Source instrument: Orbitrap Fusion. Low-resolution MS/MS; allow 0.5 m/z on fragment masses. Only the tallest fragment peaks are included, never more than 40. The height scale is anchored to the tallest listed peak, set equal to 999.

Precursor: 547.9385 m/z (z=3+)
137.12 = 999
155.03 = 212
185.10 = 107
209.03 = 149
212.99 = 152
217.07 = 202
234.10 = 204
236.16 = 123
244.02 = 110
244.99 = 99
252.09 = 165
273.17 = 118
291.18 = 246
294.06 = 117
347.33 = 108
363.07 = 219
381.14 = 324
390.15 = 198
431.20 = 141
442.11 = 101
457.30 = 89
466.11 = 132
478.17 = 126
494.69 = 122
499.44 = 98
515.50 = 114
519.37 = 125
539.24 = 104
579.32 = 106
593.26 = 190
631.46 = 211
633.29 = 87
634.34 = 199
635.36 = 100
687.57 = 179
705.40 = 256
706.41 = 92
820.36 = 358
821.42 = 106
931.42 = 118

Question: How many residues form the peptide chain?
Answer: Its length is 14 residues.

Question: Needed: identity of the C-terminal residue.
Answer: It is lysine (K).

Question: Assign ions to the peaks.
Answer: 137.12 is y1-H2O+, 155.03 is y1+, 234.10 is b2-H2O+, 252.09 is b2+, 273.17 is y2-H2O+, 291.18 is y2+, 363.07 is b3-H2O+, 381.14 is b3+, 390.15 is y3+, 478.17 is b4+, 519.37 is y4+, 593.26 is b5+, 631.46 is y11++, 634.34 is y5+, 635.36 is y5+ 13C, 705.40 is y6+, 706.41 is y6+ 13C, 820.36 is y7+, 821.42 is y7+ 13C, 931.42 is y8-NH3+

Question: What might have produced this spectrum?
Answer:
  DK[+8.0142]EPDTQDADEVK[+8.0142]K[+8.0142], almost certain, 99%